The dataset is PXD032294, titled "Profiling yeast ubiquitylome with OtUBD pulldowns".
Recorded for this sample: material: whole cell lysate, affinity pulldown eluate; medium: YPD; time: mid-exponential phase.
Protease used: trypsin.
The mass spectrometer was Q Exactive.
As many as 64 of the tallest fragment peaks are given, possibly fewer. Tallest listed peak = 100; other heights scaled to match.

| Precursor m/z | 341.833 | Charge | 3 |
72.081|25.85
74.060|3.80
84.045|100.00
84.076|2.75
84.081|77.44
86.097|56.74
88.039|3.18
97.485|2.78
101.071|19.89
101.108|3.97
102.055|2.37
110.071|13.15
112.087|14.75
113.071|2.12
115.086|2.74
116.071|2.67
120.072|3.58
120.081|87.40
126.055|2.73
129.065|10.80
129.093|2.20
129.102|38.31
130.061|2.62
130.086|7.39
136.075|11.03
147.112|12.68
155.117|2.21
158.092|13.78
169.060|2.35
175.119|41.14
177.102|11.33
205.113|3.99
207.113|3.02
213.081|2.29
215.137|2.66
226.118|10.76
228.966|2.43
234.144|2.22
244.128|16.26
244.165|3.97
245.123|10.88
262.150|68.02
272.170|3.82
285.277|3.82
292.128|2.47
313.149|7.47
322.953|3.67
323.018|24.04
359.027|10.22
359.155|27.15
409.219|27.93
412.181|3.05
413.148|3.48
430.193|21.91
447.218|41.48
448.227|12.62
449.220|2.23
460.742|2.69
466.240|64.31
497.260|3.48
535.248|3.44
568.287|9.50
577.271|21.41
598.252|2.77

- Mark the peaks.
  imm Q-NH3 84.045
imm F 120.081
imm K-NH3 84.081
y2 262.150
y4 466.240
y1 175.119
y3 409.219
b3 359.155
b4 430.193
y5-NH3 577.271
imm Q 101.071
b2 244.128
imm R-NH3 112.087
y1-NH3 158.092
y4-H2O 448.227
y2-NH3 245.123
b2-H2O 226.118
y3++ 205.113
a1 101.108
imm D 88.039
b4-H2O 412.181
b6-NH3 598.252
int GFS 292.128

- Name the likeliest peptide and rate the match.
  KDDAQGFSR
How sure: very strong
Other possibilities: none in contention

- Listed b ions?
  b2, b3 and b4.